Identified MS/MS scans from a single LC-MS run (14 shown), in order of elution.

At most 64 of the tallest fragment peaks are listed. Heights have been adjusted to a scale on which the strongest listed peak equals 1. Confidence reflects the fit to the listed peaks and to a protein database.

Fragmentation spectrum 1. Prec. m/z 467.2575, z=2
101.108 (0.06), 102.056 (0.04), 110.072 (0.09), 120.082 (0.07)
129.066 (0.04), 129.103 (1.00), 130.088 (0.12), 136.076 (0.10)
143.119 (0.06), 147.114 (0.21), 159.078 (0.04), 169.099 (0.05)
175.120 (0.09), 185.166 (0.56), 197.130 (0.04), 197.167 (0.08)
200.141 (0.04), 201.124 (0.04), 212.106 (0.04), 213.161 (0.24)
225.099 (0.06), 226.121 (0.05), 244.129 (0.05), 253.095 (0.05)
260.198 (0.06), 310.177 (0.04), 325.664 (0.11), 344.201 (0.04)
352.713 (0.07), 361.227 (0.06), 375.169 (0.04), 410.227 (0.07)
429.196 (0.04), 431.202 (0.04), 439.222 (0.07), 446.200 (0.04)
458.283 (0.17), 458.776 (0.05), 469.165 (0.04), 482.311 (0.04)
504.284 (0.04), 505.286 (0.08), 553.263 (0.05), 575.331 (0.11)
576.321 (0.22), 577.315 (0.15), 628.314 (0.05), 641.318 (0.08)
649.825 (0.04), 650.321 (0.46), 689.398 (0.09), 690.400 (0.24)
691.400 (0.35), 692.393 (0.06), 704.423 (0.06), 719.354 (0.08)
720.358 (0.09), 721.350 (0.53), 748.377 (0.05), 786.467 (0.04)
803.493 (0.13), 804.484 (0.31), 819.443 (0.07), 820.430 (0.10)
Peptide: LVAPNYEK
Match probability: 0.98
Chemical formula: C43H68N10O13; Order taken from the database: Y6-E7
Fragment ions:
129.103 y1-H2O
185.166 a2
721.350 y6
650.321 y5
213.161 b2
147.114 y1
130.088 y1-NH3
325.664 y5(2+)
136.076 imm(Y)
820.430 y7
439.222 y3
101.108 imm(K)
553.263 y4
375.169 int(PNY)
102.056 imm(E)

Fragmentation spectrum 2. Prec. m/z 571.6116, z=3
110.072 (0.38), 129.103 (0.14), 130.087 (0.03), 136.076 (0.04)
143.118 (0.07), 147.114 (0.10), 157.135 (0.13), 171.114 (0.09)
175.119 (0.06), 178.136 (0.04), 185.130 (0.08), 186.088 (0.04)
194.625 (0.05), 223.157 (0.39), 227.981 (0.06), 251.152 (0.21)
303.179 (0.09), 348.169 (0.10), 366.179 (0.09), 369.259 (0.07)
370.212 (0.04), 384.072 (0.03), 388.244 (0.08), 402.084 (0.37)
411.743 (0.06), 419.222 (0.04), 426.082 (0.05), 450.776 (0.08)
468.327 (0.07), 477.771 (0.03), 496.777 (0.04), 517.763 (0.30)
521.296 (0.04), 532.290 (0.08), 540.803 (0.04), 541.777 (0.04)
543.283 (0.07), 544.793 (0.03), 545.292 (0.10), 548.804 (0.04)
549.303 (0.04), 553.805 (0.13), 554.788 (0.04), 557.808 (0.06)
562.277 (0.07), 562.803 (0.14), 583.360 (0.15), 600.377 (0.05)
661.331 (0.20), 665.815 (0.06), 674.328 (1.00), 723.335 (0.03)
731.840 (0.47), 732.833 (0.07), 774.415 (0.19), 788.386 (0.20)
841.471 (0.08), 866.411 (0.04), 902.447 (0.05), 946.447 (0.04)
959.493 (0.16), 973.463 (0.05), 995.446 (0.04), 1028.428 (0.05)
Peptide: HIDPTDAGGQFADRGR
Match probability: 0.90
Chemical formula: C71H109N25O25; Order taken from the database: P4-D6, A7-D13, R14-G15
Fragment ions:
674.328 y13(2+)
731.840 y14(2+)
223.157 a2
110.072 imm(H)
517.763 y10(2+)
251.152 b2
788.386 y15(2+)
348.169 b3-H2O
366.179 b3
388.244 y3
732.833 b14-NH3(2+)
665.815 y13-NH3(2+)
175.119 y1
194.625 y3(2+)
186.088 int(GQ)
946.447 y9-NH3
723.335 y14-NH3(2+)
Probably co-isolated: ALGQIETQGAR (2+), giving b2 185.130, y3 303.179, b4 370.212, y5 532.290, y6 661.331, y7 774.415, y9 959.493

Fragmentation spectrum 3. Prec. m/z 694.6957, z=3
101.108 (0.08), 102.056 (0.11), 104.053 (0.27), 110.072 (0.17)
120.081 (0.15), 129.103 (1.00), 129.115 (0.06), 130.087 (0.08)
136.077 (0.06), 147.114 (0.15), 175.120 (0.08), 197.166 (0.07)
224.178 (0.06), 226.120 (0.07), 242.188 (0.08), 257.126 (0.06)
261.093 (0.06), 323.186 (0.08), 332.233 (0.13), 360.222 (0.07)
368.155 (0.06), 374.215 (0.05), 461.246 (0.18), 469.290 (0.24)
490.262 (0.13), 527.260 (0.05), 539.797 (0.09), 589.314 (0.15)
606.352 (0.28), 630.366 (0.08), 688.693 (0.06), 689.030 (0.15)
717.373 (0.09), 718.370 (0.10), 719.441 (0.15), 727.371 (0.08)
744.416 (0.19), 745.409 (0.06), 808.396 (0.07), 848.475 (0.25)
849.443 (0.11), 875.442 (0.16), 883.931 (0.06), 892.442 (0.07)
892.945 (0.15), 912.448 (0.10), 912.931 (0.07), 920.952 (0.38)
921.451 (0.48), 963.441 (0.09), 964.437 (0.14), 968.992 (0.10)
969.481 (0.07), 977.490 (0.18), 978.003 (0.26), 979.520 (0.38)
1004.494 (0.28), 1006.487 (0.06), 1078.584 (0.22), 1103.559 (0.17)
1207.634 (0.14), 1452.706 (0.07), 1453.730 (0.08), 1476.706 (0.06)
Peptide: KLGPAYNMEVMEIHHGKK
Match probability: 0.99
Chemical formula: C92H148N26O25S2; Order taken from the database: P4-A5, G16-K17
Fragment ions:
129.103 y1-H2O
921.451 y16(2+) M+1
979.520 y8
920.952 y16(2+)
1004.494 b9
606.352 y5
104.053 imm(M)
848.475 y7
469.290 y4
1078.584 y9
744.416 b7
977.490 y17(2+)
110.072 imm(H)
1103.559 b10
875.442 b8
689.030 parent-NH3(3+)
147.114 y1
719.441 y6
892.945 y15(2+) M+1
589.314 y5-NH3
1207.634 y10
332.233 y3
490.262 y8(2+)
102.056 imm(E)
968.992 y17-NH3(2+)
912.448 y16-NH3(2+)
539.797 y9(2+)
130.087 y1-NH3
727.371 b7-NH3
242.188 b2
630.366 b6
323.186 int(HGK)
101.108 a1
892.442 y15(2+)
1452.706 y12
360.222 y6(2+)
226.120 int(GPA)
808.396 y13(2+)
688.693 parent-H2O(3+)
136.077 imm(Y)
883.931 y15-NH3(2+)
224.178 b2-H2O
261.093 int(ME)
Probably co-isolated: AGGAAQAGDGQSFDMQQSAQR (3+), giving y1 175.120, b4 257.126, y3 374.215, y4 461.246, b7 527.260, y6 717.373, y8 963.441

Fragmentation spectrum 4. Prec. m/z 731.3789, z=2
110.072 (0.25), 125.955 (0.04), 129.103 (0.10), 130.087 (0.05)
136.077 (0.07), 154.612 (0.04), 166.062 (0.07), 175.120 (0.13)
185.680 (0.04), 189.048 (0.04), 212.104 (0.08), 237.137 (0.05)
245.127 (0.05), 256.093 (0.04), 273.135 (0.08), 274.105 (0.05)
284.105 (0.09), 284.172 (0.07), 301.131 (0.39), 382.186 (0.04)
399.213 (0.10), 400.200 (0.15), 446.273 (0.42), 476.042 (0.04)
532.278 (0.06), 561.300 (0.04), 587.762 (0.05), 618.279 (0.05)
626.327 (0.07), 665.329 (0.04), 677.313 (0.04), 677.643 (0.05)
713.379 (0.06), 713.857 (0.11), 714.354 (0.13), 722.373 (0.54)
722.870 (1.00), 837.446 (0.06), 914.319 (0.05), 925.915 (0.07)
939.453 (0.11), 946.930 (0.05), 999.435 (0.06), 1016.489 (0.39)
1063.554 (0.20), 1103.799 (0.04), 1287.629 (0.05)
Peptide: QNRPELYDLASR
Match probability: 0.90
Chemical formula: C62H100N20O21; Order taken from the database: Q1-R3, P4-E5, L6-Y7, L9-S11
Fragment ions:
722.870 parent-NH3(2+)
722.373 parent-H2O(2+)
446.273 y4
1016.489 b8
1063.554 y9
175.120 y1
399.213 b3
136.077 imm(Y)
837.446 y7
999.435 b8-NH3
532.278 y9(2+)
1287.629 b11
245.127 y2-NH3
618.279 int(PELYD)
561.300 y5
382.186 b3-NH3

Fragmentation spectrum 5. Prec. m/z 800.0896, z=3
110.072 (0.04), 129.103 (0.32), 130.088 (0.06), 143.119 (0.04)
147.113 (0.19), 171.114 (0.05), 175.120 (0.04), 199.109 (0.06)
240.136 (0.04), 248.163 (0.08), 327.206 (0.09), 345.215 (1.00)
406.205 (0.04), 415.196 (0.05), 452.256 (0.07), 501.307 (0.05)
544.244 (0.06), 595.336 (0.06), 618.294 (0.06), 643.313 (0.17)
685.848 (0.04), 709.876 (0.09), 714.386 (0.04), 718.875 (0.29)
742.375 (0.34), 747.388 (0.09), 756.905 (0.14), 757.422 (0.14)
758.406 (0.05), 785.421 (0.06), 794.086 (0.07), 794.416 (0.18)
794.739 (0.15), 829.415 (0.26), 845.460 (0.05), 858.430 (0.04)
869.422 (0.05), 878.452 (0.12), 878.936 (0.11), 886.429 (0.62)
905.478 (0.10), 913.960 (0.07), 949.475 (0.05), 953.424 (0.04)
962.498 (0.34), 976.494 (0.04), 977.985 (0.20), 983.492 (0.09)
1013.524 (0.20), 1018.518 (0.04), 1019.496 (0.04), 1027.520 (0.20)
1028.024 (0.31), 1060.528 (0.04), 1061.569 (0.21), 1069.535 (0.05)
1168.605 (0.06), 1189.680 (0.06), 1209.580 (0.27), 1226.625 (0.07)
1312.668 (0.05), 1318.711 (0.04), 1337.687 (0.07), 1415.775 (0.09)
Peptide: REEEVVSGPPEKVGFDAAGVPTK
Match probability: 0.99
Chemical formula: C105H168N28O36; Order taken from the database: R1-E3, D16-A17
Fragment ions:
345.215 y3
886.429 b8
742.375 b6
962.498 y10
129.103 y1-H2O
1028.024 b20(2+) M+1
718.875 b13(2+)
1209.580 b11
829.415 b7
1061.569 y11
1027.520 b20(2+)
977.985 b19(2+)
147.113 y1
794.416 parent-NH3(3+)
643.313 b5
756.905 y15(2+)
905.478 y9
983.492 b9
709.876 b13-H2O(2+)
747.388 b14(2+)
1415.775 y14
327.206 y3-H2O
248.163 y2
452.256 int(PPEK)
913.960 b17(2+)
1337.687 b12
794.086 parent-H2O(3+)
785.421 y16(2+)
544.244 b4
595.336 y12(2+)
130.088 y1-NH3
199.109 int(PT)
1189.680 y12
758.406 y8
501.307 y5
869.422 b16-H2O(2+)
171.114 int(PT-CO)
415.196 b3
949.475 b18(2+)
406.205 b7-H2O(2+)
1318.711 y13
714.386 a6
1018.518 b20-H2O(2+)

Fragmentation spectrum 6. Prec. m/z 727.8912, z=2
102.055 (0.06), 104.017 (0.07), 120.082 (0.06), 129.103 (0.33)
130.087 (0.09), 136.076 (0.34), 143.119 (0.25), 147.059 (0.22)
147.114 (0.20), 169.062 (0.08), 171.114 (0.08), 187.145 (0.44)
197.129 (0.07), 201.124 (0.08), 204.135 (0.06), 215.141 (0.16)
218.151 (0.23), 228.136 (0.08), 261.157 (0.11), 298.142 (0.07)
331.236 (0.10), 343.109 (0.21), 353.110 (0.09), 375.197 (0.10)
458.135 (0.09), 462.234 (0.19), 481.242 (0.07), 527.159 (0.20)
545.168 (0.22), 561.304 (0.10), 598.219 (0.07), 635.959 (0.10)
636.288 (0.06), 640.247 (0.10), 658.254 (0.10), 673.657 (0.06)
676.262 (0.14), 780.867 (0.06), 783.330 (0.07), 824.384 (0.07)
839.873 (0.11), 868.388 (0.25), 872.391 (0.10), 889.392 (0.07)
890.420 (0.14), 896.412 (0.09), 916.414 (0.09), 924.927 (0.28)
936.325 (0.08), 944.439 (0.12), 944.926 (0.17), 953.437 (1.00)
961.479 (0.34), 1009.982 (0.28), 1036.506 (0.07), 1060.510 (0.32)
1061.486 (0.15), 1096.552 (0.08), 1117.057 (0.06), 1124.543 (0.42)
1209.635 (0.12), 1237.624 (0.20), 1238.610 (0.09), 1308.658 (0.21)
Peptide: FTDRGEALAYLAK
Match probability: 0.90
Chemical formula: C66H103N17O20; Order taken from the database: F1-A9
Fragment ions:
1124.543 b10
136.076 imm(Y)
961.479 b9
129.103 y1-H2O
218.151 y2
1308.658 b12
1237.624 b11
147.114 y1
1209.635 a11
331.236 y3
130.087 y1-NH3
1096.552 a10
201.124 y2-NH3
481.242 b9(2+)
120.082 imm(F)
102.055 imm(E)

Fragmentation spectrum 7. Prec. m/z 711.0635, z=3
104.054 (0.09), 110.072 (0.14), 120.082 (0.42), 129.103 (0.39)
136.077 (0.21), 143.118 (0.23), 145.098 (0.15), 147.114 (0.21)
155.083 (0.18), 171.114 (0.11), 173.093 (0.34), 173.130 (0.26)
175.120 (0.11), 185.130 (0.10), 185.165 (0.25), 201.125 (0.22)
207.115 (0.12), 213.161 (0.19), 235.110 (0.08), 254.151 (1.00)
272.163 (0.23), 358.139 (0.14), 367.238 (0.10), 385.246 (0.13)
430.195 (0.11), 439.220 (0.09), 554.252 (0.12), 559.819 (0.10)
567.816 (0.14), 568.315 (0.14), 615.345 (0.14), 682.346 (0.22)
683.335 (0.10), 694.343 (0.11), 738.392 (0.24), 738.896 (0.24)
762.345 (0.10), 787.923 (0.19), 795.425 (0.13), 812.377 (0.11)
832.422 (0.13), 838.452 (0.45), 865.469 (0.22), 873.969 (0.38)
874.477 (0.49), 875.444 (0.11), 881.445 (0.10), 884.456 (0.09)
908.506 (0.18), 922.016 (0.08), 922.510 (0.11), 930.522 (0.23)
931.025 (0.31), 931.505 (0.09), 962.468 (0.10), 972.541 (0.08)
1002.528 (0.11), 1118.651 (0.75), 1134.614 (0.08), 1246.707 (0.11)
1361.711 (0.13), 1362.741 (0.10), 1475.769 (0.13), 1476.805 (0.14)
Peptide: ATVLATVNDQPILIKDYEK
Match probability: 0.99
Chemical formula: C96H159N23O31; Order taken from the database: A1-T2, P11-I12, Y17-E18
Fragment ions:
254.151 b3-H2O
1118.651 y9
874.477 y15(2+) M+1
838.452 y14(2+)
129.103 y1-H2O
873.969 y15(2+)
173.093 b2
931.025 y16(2+) M+1
173.130 int(TV-CO)
185.165 int(VL-CO)
738.896 y12(2+) M+1
738.392 y12(2+)
272.163 b3
930.522 y16(2+)
682.346 y5
201.125 int(TV)
865.469 y15-NH3(2+)
136.077 imm(Y)
147.114 y1
787.923 y13(2+)
213.161 int(VL)
908.506 y7
155.083 b2-H2O
145.098 a2
615.345 y10-NH3(2+)
358.139 int(NDQ)
1475.769 y12
795.425 y6
385.246 b4
1361.711 y11
554.252 y4
1246.707 y10
430.195 int(TVND)
559.819 y9(2+)
185.130 int(LA)
367.238 b4-H2O
439.220 y3

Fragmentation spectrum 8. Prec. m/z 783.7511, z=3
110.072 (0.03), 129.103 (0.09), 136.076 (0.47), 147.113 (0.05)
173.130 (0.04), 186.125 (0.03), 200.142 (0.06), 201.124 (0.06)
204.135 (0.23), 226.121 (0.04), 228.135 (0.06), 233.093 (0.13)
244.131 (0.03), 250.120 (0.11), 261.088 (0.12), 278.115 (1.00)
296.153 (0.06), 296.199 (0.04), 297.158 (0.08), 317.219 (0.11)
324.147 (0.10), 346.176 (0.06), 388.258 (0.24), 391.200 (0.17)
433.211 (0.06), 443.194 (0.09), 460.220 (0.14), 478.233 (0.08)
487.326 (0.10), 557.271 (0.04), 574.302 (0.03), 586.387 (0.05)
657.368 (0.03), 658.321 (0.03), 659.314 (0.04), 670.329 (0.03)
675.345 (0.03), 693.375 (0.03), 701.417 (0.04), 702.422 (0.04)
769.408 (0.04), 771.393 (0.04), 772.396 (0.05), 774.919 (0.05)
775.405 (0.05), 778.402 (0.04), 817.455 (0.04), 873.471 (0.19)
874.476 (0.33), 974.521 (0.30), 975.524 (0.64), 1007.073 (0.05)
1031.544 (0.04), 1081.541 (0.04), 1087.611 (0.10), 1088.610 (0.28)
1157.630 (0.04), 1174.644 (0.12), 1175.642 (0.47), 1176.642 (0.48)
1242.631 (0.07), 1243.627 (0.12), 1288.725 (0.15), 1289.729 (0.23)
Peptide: DKVNEQVQTILDAHTGPWGIK
Match probability: 0.90
Chemical formula: C104H165N29O33; Order taken from the database: D1-K2, V3-L11, D12-T15, G16-W18, G19-I20
Fragment ions:
873.471 y16-H2O(2+)
317.219 y3
129.103 y1-H2O
147.113 y1
226.121 b2-H2O
1081.541 y10
110.072 imm(H)
244.131 b2
657.368 y6
Probably co-isolated: YNLSLTGDDVVALGK (2+), giving y2 204.135, b2 278.115, y4 388.258, b3 391.200, b4 478.233, y5 487.326, y7 701.417, y10 974.521

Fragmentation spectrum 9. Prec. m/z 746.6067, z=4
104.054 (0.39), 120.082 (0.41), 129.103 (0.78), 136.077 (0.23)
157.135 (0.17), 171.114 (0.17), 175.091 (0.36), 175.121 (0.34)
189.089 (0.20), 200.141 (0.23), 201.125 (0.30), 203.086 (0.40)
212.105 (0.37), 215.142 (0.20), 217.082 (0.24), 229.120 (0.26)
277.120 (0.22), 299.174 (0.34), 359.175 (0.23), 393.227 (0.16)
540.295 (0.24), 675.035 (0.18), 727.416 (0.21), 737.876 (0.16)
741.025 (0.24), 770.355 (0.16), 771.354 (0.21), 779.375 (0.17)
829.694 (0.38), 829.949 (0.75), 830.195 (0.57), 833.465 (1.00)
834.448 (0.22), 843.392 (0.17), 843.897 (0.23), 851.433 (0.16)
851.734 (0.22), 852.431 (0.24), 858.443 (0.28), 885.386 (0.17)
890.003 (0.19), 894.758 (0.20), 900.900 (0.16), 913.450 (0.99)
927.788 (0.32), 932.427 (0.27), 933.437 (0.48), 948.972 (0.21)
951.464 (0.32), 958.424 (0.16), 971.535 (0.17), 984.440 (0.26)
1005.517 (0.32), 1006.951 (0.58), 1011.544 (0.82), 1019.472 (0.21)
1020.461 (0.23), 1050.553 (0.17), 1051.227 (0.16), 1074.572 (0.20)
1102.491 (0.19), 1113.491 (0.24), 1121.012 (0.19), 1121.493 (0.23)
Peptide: MAVEALKDIPDDEISDKEVDDDFFAR
Match probability: 0.99
Chemical formula: C129H199N31O48S; Order taken from the database: A5-K7, E13-K17, F24-A25
Fragment ions:
1006.951 y17(2+)
120.082 imm(F)
203.086 b2
104.054 imm(M)
175.091 a2
175.121 y1
927.788 y24(3+)
951.464 y25(3+)
858.443 b8
984.440 y8
540.295 y4
1113.491 y9
843.897 y14(2+) M+1
851.734 y22(3+)
894.758 y23(3+)
1121.012 y19(2+)
1050.553 b10-H2O
971.535 b9
843.392 y14(2+)
885.386 y7
393.227 y3
770.355 y6
958.424 y16(2+)
900.900 y15(2+)

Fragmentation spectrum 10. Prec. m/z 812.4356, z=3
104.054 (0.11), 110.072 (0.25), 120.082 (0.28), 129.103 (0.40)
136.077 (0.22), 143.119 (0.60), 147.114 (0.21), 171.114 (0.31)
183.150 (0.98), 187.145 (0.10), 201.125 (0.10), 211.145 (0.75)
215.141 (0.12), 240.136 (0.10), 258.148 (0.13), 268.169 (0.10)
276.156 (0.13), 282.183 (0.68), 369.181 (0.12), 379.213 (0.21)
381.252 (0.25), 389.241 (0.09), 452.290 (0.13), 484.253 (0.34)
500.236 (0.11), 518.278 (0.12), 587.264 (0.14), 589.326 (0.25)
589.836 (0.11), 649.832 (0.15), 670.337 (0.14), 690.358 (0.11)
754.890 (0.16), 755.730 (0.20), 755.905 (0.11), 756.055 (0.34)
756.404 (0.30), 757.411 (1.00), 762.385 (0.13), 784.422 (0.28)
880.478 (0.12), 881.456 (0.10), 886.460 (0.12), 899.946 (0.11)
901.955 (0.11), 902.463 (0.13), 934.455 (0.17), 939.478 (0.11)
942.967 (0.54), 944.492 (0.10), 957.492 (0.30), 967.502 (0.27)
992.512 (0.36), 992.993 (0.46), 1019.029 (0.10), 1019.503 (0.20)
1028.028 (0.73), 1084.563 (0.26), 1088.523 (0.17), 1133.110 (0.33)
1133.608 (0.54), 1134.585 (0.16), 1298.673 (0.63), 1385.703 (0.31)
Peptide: AVPLAVSGAFHSPLMAEPAAELEK
Match probability: 0.99
Chemical formula: C110H175N27O33S; Order taken from the database: A1-V2, S7-H11, P13-L14, P18-A19
Fragment ions:
757.411 y7
183.150 int(PL-CO)
211.145 int(PL)
1028.028 y20(2+)
282.183 int(PLA)
1298.673 y12
143.119 a2
1133.608 y22(2+) M+1
942.967 y18(2+)
129.103 y1-H2O
992.512 y19(2+)
1133.110 y22(2+)
1385.703 y13
171.114 b2
957.492 y9
120.082 imm(F)
1084.563 y21(2+)
381.252 b4
589.326 y5
110.072 imm(H)
147.114 y1
379.213 y7(2+)
1019.503 y20-NH3(2+)
755.730 y22(3+)
934.455 y18-NH3(2+)
1088.523 y10
649.832 y12(2+)
452.290 b5
276.156 y2
258.148 y2-H2O
518.278 y4
369.181 int(AEPA)
886.460 y8
104.054 imm(M)
939.478 y9-H2O
240.136 int(PAA)
1019.029 y20-H2O(2+)
268.169 b3
389.241 y3

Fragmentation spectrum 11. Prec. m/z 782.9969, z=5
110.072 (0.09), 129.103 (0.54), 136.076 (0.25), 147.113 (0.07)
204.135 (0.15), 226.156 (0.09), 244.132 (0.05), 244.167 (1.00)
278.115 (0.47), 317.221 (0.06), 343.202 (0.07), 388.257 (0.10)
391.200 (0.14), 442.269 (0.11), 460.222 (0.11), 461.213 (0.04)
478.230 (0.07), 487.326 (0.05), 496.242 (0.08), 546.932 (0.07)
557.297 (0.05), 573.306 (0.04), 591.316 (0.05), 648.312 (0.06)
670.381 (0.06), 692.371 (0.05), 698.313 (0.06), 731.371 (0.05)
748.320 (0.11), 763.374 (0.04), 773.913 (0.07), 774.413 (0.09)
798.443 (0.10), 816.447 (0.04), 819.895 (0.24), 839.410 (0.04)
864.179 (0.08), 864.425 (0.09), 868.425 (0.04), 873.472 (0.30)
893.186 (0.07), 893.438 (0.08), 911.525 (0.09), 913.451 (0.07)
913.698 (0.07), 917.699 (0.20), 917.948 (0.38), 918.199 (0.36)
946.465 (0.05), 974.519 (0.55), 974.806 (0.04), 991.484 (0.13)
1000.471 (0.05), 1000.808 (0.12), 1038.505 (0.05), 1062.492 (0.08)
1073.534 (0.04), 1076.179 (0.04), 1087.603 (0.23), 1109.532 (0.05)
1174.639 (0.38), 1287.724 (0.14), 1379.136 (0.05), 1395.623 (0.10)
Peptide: VDKVDLGAIYEDVKYSWYKPGADGLHPYDGVTDPK
Match probability: 0.90
Chemical formula: C180H264N42O56; Order taken from the database: V1-K3, G7-A8, E11-K19, P20-H26, P27-Y28, D29-D33
Fragment ions:
244.167 y2
129.103 y1-H2O
136.076 imm(Y)
819.895 y16(2+)
991.484 y9
1000.808 y26(3+)
442.269 b4
798.443 b8
226.156 y2-H2O
110.072 imm(H)
911.525 b9
496.242 y9(2+)
546.932 y16(3+)
147.113 y1
343.202 b3
670.381 b6
1038.505 y27(3+)
557.297 b5
731.371 y7
946.465 y25(3+)
Probably co-isolated: YNLSLTGDDVVALGK (2+), giving y2 204.135, b2 278.115, y3 317.221, y4 388.257, b3 391.200, b4 478.230, y5 487.326, b5 591.316, y8 816.447, y9 873.472, y10 974.519, y11 1087.603, y12 1174.639, y13 1287.724

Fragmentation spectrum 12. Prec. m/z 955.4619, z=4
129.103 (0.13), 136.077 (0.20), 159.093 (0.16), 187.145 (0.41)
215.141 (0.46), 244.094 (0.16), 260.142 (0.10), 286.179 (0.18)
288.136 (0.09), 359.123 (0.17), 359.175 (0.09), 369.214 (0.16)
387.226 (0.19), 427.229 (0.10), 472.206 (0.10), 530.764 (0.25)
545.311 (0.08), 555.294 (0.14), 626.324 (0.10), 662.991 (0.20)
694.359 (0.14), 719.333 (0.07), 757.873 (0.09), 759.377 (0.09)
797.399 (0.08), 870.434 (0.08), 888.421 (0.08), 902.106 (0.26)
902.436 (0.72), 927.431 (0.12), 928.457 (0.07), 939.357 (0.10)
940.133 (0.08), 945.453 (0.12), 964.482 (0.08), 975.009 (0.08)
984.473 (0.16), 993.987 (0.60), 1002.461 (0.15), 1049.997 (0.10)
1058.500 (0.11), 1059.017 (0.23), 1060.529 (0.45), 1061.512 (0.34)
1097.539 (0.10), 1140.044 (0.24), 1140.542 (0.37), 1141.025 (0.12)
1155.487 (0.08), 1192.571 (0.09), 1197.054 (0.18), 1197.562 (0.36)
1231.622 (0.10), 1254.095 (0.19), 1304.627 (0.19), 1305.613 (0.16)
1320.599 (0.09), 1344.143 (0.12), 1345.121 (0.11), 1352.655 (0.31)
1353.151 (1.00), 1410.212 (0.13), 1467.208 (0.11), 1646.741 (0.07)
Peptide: TLATWADGADLPTLNYEPATHIFEMPPGDRGYGGGK
Match probability: 0.90
Chemical formula: C171H252N44O54S; Order taken from the database: T1-L2, W5-D7, G8-D10, P12-L14, A19-F23, E24-M25, P26-D29, R30-K36
Fragment ions:
902.436 y25(3+) M+1
993.987 y19(2+)
215.141 b2
1060.529 y11
187.145 a2
1140.542 y21(2+) M+1
1197.562 y22(2+) M+1
1352.655 y25(2+)
902.106 y25(3+)
530.764 y11(2+)
1140.044 y21(2+)
662.991 y19(3+)
136.077 imm(Y)
387.226 b4
286.179 b3
1197.054 y22(2+)
359.123 int(DGAD)
159.093 imm(W)
369.214 b4-H2O
1305.613 b24-H2O(2+)
244.094 int(ADG)
1002.461 b10
555.294 b5-H2O
694.359 y7
129.103 y1-H2O
1344.143 y25-NH3(2+)
945.453 y18(2+)
1058.500 y20(2+)
626.324 b6-H2O
260.142 int(TW-CO)
1049.997 y20-NH3(2+)
1097.539 b11-H2O
359.175 int(ATW)
288.136 int(TW)
759.377 b7
1320.599 y13

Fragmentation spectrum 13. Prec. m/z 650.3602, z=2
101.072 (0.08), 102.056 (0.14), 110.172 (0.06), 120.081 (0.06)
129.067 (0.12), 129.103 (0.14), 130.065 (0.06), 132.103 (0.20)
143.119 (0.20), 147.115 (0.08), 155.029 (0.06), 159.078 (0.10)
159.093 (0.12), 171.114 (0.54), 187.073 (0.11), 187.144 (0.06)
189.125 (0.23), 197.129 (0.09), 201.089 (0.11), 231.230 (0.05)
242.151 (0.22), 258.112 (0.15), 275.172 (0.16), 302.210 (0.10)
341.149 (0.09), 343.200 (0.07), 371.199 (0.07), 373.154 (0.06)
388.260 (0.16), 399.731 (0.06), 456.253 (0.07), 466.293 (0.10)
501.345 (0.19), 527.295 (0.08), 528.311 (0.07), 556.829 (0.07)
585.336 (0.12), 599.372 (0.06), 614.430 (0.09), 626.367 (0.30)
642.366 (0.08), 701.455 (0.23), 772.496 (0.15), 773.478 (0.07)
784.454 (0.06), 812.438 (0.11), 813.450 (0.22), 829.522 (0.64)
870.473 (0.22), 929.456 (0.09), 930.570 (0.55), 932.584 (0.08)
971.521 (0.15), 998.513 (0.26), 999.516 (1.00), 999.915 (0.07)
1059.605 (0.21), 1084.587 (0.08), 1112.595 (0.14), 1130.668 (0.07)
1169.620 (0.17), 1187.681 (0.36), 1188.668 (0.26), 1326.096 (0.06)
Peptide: ARIDAVWGELGL
Match probability: 0.90
Chemical formula: C59H94N16O17; Order taken from the database: A1-A5, W7-E9
Fragment ions:
626.367 b6
998.513 b9
189.125 y2
132.103 y1
102.056 imm(E)
159.093 imm(W)
302.210 y3
527.295 b5
Probably co-isolated: IGAETGASILLGAK (2+), giving y1 147.115, b2 171.114, b3 242.151, y3 275.172, y4 388.260, y5 501.345, y6 614.430, y8 772.496, y9 829.522, y10 930.570

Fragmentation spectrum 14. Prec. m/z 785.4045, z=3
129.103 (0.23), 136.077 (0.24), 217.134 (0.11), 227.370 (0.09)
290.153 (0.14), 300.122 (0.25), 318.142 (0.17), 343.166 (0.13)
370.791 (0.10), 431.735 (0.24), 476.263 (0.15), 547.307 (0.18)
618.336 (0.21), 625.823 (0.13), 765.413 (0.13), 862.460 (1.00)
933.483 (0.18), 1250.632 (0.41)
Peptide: DTTIAFVENLPGYAPFAAPGFR
Match probability: 0.90
Chemical formula: C111H160N26O31; Order taken from the database: D1-L10, P11-Y13, P19-R22
Fragment ions:
862.460 y8
1250.632 y12
300.122 b3-H2O
136.077 imm(Y)
431.735 y8(2+)
618.336 y6
933.483 y9
547.307 y5
476.263 y4
290.153 int(FAA)
625.823 y12(2+)
765.413 y7

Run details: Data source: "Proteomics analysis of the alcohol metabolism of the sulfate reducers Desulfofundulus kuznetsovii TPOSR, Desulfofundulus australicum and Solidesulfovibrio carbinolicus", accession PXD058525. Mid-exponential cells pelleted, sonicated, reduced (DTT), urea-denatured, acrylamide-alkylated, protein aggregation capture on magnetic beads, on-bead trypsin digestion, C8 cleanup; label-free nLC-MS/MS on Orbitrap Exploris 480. Conditions of this sample: material: cells; genotype: wild type; treatment: electron donor: methanol; dose: 20 mM; medium: sulfate basal medium with cobalt and vitamin B12; time: mid-exponential phase. Peptides were generated by digestion with trypsin. Which instrument and fragmentation? Orbitrap Exploris 480 and HCD.